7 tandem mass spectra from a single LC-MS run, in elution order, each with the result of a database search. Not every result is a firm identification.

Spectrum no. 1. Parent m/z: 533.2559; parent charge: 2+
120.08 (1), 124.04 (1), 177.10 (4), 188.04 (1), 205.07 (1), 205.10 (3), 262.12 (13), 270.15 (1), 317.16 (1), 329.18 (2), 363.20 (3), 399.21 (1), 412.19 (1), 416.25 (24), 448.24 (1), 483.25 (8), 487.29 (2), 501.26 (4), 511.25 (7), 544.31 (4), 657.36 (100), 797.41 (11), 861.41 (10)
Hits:
* GFGM(ox)P(ox)GAP(ox)GVK [fair, 75%]
* other [speculative, 25%]
Assignments:
ion	m/z
imm. F	120.08
a2	177.10
int(GM(ox))	205.07
b2	205.10
b3	262.12
int(P(ox)GV)	270.15
y7++	329.18
y4	416.25
y5	487.29
precursor-CH4SO++	501.26
int(P(ox)GAP(ox)GV)	511.25
y6	544.31
y7	657.36
y9-CH4SO	797.41
y9	861.41

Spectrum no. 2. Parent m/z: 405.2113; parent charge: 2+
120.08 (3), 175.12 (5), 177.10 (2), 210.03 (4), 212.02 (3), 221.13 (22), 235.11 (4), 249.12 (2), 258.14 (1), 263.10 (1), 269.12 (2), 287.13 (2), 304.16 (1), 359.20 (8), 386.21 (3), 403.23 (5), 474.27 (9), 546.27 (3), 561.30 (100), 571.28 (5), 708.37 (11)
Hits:
* TFSAVER [firm, 99%]
Modified residues: none; Theoretical neutral mass: 808.4079 Da; Mass error: +0.2 ppm; Taxon: Homo sapiens
Assignments:
ion	m/z
imm. F	120.08
y1	175.12
a2	221.13
int(FS)	235.11
b2	249.12
int(SAV)	258.14
y2-NH3	287.13
y2	304.16
y3-NH3	386.21
y3	403.23
y4	474.27
y5	561.30
y6	708.37

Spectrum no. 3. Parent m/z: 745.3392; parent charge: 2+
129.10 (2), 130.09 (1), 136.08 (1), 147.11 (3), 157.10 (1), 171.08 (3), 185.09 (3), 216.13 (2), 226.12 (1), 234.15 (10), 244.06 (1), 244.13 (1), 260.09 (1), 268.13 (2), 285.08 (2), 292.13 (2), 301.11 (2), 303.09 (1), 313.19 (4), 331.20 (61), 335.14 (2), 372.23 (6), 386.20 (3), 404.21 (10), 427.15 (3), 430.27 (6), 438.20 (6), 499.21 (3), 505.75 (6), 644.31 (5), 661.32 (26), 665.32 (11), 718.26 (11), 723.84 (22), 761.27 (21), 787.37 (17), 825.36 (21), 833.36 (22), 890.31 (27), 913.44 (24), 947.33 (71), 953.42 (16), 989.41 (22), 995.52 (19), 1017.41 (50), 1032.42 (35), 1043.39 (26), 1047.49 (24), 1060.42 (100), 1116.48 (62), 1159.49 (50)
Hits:
* (carb)-YQC(cam)HEEGLVPSK [good, 90%]
Modified residues: carbamylation on the N-terminus and carbamidomethylation on C3; Theoretical neutral mass: 1488.6667 Da; Mass error: -1.9 ppm; Taxon: Homo sapiens
Assignments:
ion	m/z
y1-H2O	129.10
y1-NH3	130.09
imm. Y	136.08
y1	147.11
int(PS-CO)	157.10
int(PS)	185.09
y2-H2O	216.13
y2	234.15
y3-H2O	313.19
y3	331.20
b2	335.14
y4	430.27
b5	761.27
b6	890.31
b7	947.33
y9	995.52
a8	1032.42
b8-NH3	1043.39
b8	1060.42
b9	1159.49

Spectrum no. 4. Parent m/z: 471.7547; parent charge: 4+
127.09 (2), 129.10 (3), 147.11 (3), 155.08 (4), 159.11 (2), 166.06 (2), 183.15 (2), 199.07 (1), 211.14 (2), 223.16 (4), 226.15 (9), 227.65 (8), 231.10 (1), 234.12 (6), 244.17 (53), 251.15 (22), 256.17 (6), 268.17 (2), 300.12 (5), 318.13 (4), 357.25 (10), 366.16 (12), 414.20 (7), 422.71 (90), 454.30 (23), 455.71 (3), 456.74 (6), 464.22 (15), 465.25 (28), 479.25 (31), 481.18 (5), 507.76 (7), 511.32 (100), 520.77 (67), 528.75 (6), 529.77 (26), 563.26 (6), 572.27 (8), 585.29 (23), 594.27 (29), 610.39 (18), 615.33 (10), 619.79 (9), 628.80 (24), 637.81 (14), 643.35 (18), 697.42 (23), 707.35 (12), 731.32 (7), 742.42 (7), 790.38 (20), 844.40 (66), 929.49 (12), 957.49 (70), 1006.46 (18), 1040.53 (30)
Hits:
* LHINHNN(deam)LTESVGPLPK [fair, 65%]
* LHINHN(deam)NLTESVGPLPK [speculative, 25%]
* LHIN(deam)HNNLTESVGPLPK [speculative, 5%]
The site of the modification is ambiguous.
Taxon: Homo sapiens
Assignments, taking the likeliest candidate:
ion	m/z
int(GP-CO)	127.09
y1-H2O	129.10
y1	147.11
int(GP)	155.08
int(PL-CO)	183.15
int(PL)	211.14
a2	223.16
y2-H2O	226.15
y4++	227.65
int(TE)	231.10
y2	244.17
b2	251.15
y5++	256.17
int(GPL)	268.17
int(TES-H2O)	300.12
int(TES)	318.13
y3	357.25
b7-NH3++	414.20
b7++	422.71
y4	454.30
b8++	479.25
int(NHNN(deam))	481.18
y5	511.32
b9-H2O++	520.77
b9++	529.77
b10-H2O++	585.29
y6	610.39
b5	615.33
b11-H2O++	628.80
b11++	637.81
y7	697.42
b13-NH3++	707.35
b7	844.40
a8	929.49
b8	957.49
b9-H2O	1040.53

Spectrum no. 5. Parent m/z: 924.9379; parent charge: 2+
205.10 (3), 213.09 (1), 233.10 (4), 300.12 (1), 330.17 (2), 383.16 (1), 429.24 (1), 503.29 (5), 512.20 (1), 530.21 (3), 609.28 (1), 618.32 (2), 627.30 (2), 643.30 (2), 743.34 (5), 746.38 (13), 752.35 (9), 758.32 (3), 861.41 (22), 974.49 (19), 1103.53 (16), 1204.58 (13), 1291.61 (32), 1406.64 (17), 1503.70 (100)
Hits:
* TMLPDSTEIDQDTINR [firm, 99%]
Modified residues: none; Theoretical neutral mass: 1847.8571 Da; Mass error: +2.2 ppm; Taxon: Homo sapiens
Assignments:
ion	m/z
a2	205.10
int(PD)	213.09
b2	233.10
int(PDS)	300.12
int(DTI)	330.17
y4	503.29
int(PDSTE)	530.21
y5	618.32
int(PDSTEI)	643.30
y13-H2O++	743.34
y6	746.38
y13++	752.35
y7	861.41
y8	974.49
y9	1103.53
y10	1204.58
y11	1291.61
y12	1406.64
y13	1503.70

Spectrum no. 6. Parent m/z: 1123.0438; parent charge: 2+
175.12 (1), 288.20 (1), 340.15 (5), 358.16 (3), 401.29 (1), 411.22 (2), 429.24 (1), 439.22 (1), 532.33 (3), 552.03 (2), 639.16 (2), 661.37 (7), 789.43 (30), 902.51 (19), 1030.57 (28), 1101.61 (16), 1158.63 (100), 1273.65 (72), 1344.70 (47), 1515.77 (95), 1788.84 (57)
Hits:
* ELDVGSEGNADGAQIQEMLLR [firm, 99%]
Modified residues: none; Theoretical neutral mass: 2244.0692 Da; Mass error: +1.7 ppm; Taxon: Homo sapiens
Assignments:
ion	m/z
y1	175.12
y2	288.20
b3-H2O	340.15
b3	358.16
y3	401.29
b4-H2O	439.22
y4	532.33
y5	661.37
y6	789.43
y7	902.51
y8	1030.57
y9	1101.61
y10	1158.63
y11	1273.65
y12	1344.70
y14	1515.77
y17	1788.84

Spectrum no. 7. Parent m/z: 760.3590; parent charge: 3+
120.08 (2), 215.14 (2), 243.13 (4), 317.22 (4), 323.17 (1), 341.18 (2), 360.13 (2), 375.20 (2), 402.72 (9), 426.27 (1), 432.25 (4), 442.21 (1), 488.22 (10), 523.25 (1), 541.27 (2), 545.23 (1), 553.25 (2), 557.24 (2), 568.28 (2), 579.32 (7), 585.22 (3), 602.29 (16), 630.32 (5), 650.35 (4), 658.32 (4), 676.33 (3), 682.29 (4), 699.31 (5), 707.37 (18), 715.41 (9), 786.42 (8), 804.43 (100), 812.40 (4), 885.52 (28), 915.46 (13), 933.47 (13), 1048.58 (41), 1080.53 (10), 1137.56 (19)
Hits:
* IEMGGNPLENSGFEPGAFDGLK [firm, 99%]
Modified residues: none; Theoretical neutral mass: 2278.0576 Da; Mass error: -1.1 ppm; Taxon: Homo sapiens
Assignments:
ion	m/z
imm. F	120.08
a2	215.14
b2	243.13
y3	317.22
int(MGGN)	360.13
y8++	402.72
y4	432.25
b5	488.22
int(PLENS)	541.27
int(PGAFDG)	545.23
y5	579.32
y6	650.35
b7-NH3	682.29
b7	699.31
y7	707.37
y8-H2O	786.42
y8	804.43
b8	812.40
y9-H2O	915.46
y9	933.47
y10	1080.53
y11	1137.56

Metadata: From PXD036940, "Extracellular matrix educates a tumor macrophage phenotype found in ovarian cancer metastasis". Sample species: Homo sapiens. Decellularized tissue sections; ECM enriched, solubilized in 8 M urea, reduced, alkylated, Lys-C and trypsin digested; label-free nanoUPLC-MS/MS (Orbitrap), Mascot search. Proteins were digested with trypsin. Instrument = Q Exactive.